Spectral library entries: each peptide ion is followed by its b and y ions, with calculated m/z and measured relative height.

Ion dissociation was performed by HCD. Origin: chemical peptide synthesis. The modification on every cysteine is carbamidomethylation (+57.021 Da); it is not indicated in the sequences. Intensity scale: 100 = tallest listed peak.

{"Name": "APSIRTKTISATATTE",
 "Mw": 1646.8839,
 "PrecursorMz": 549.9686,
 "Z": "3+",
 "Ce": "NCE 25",
 "MZ": [148.060,169.097,249.108,256.129,350.156,377.732,428.256,484.798,525.314,528.314,563.833,614.356,626.362,649.875,700.399,740.404,750.923,754.457,788.931,855.505,968.589,1055.621],
 "rel_int": [100,7,81,5,6,2,3,4,3,2,7,22,2,43,67,4,34,2,2,1,3,2],
 "ion": ["y1","b2","y2","b3","y3","b7++","b8++","b9++","b5","b10++","b11++","b12++","b6","b13++","b14++","y14++","b15++","b7","y15++","b8","b9","b10"]}

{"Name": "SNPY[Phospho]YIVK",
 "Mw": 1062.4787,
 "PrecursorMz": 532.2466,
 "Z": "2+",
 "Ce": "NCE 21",
 "MZ": [147.113,202.082,246.181,431.709,488.731,765.358,862.411],
 "rel_int": [2,32,1,100,3,1,54],
 "ion": ["y1","b2","y2","y6++","y7++","y5","y6"]}

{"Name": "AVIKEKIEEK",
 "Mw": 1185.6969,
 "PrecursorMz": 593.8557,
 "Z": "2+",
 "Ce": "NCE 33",
 "MZ": [147.113,171.113,276.155,284.197,405.198,412.292,452.261,508.803,518.282,520.803,541.334,558.337,646.377,669.429,775.420,782.513,903.515,911.556,1016.599,1040.599],
 "rel_int": [29,53,36,8,17,3,40,81,24,5,16,15,30,8,91,11,100,21,62,7],
 "ion": ["y1","b2","y2","b3","y3","b4","y7++","y8++","y4","b9++","b5","y9++","y5","b6","y6","b7","y7","b8","y8","b9"]}

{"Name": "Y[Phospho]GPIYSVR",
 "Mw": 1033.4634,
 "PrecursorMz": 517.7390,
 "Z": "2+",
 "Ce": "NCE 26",
 "MZ": [175.119,274.187,301.058,361.219,367.713,396.224,398.111,511.195,524.283,637.367,674.259,734.420,791.441],
 "rel_int": [6,4,4,35,83,9,9,10,100,14,7,15,7],
 "ion": ["y1","y2","b2","y3","y6++","y7++","b3","b4","y4","y5","b5","y6","y7"]}

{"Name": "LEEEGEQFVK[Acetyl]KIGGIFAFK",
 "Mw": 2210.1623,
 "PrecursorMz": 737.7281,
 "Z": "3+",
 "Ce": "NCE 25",
 "MZ": [147.113,243.134,294.181,372.177,490.800,501.219,512.287,575.853,625.387,680.343,682.392,698.921,736.885,739.414,762.951,765.396,815.342,827.472,852.498,855.983,920.504,962.410,980.593,985.025,1049.546,1061.479,1150.698,1231.584],
 "rel_int": [2,45,3,9,5,6,3,7,7,3,5,7,3,23,9,2,1,4,6,40,31,2,3,100,20,2,2,3],
 "ion": ["y1","b2","y2","b3","y9++","b4","y4","y10++","y11++","b11++","y6","y12++","b12++","y7","y13++","b13++","b7","y14++","y8","y15++","y16++","b8","y9","y17++","y18++","b9","y10","b10"]}

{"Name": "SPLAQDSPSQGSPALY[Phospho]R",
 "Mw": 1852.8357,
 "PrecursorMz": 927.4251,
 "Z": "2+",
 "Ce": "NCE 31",
 "MZ": [175.119,185.092,298.176,369.213,418.149,497.272,531.233,602.270,612.299,621.779,699.331,786.355,835.383,843.376,883.416,883.909,971.435,1058.467,1155.528,1242.551,1357.578,1556.674],
 "rel_int": [12,19,38,30,14,14,11,3,21,2,67,11,3,31,6,8,3,17,100,40,38,19],
 "ion": ["y1","b2","b3","b4","y2","b5","y3","y4","b6","y11++","b7","y6","y15++","y7","b9","y16++","y8","y9","b12","y11","y12","y14"]}

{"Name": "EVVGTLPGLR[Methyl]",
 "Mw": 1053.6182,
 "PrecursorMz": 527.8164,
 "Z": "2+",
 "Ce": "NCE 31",
 "MZ": [189.135,229.118,285.192,328.187,359.240,385.208,456.293,569.377,670.425,727.446,826.515],
 "rel_int": [6,44,3,3,3,1,100,26,19,95,67],
 "ion": ["y1","b2","y5++","b3","y3","b4","y4","y5","y6","y7","y8"]}

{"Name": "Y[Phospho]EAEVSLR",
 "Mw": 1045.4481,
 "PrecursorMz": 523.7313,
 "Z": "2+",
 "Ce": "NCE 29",
 "MZ": [175.119,288.203,373.080,375.235,444.117,474.303,573.159,603.346,674.383,803.426],
 "rel_int": [9,6,50,48,12,39,7,37,100,8],
 "ion": ["y1","y2","b2","y3","b3","y4","b4","y5","y6","y7"]}

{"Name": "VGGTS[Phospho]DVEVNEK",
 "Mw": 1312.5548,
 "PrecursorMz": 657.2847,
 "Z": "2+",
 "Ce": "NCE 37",
 "MZ": [147.113,157.097,214.119,276.155,315.166,390.198,489.267,618.309,717.378,832.405],
 "rel_int": [77,46,15,41,12,100,73,96,56,19],
 "ion": ["y1","b2","b3","y2","b4","y3","y4","y5","y6","y7"]}